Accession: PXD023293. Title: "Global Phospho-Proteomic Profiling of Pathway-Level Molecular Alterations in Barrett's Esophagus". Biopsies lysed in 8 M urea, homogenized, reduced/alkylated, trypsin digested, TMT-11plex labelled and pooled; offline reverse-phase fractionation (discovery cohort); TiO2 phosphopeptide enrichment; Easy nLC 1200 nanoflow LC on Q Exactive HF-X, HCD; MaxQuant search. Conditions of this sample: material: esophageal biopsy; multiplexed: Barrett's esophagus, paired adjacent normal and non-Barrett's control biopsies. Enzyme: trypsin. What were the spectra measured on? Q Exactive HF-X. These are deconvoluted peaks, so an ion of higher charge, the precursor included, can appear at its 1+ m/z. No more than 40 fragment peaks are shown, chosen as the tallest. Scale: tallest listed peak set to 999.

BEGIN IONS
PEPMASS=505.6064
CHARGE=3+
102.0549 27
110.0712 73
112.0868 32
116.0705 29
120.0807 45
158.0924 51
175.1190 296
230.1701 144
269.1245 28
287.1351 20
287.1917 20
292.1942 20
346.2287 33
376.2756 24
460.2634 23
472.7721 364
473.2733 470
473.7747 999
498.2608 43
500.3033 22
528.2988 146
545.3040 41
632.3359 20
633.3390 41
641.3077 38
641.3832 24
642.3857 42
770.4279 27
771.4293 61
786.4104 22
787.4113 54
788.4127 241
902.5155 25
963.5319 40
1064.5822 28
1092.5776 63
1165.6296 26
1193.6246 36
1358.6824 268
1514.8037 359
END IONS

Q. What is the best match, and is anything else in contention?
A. {"[TMT6plex]-K[TMT6plex]C[Carbamidomethyl]SEETFR": "very high"}

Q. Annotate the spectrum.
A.
175.1190 y1
963.5319 b4
1092.5776 b5
1193.6246 b6
158.0924 y1-NH3
473.2733 b4-H2O²⁺
1064.5822 a5
1165.6296 a6
1514.8037 p
102.0549 imm E
112.0868 imm R-NH3
120.0807 imm F
230.1701 intact tag

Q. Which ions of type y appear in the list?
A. y1.

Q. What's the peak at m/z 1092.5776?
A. m/z 1092.5776, ion b5, the first 5 residues (KCSEE), charge 1+.

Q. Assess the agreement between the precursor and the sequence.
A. The calculated m/z equals 505.6061; accordingly, the error equals +0.6 ppm.